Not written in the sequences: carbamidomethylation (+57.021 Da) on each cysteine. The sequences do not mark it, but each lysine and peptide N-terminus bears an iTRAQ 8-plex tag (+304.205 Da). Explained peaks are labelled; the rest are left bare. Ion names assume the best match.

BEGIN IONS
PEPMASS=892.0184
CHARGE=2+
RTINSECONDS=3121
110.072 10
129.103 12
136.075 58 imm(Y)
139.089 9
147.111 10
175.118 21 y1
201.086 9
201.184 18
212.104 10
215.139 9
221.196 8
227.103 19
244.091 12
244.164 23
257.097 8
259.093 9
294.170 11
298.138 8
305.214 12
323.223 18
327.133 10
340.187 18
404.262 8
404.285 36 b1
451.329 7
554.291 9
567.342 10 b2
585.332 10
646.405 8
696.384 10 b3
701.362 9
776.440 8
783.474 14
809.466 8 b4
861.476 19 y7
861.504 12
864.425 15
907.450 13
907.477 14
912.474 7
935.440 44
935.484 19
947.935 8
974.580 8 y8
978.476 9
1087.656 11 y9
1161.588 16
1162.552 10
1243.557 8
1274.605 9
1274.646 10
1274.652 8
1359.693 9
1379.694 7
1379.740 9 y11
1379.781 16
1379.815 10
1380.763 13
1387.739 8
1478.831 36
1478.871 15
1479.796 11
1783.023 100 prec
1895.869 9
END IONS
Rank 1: VYEILPTFEVLR (near certain)
Mods: only the fixed ones; Precursor mass error: -0.7 ppm; Matched intensity: 31%; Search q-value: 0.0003; Measured neutral mass: 1782.022 Da

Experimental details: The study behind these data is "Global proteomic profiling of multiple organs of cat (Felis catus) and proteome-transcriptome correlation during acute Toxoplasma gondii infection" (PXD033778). The sample comes from Felis catus. Proteins were cut into peptides with trypsin. Instrument of acquisition: TripleTOF 5600.